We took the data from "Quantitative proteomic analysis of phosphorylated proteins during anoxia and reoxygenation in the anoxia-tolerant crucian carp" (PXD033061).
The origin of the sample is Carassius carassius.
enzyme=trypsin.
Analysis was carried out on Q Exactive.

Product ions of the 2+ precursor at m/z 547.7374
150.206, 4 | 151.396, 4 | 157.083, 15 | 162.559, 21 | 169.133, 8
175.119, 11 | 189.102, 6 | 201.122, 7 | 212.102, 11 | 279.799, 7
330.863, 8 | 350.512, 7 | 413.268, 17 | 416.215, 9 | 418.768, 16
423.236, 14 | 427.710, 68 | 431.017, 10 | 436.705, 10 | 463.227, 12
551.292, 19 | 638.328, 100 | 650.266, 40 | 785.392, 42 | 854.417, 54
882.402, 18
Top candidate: AAS(ph)FSQFTR (secure, 99%)
PTMs: phosphorylation on S3
Ions assigned:
y1 175.119
y3 423.236
y4 551.292
y5 638.328
y6 785.392
y7-H3PO4 854.417
y7-H3PO4²⁺ 427.710
y8-H3PO4²⁺ 463.227
b3-H3PO4 212.102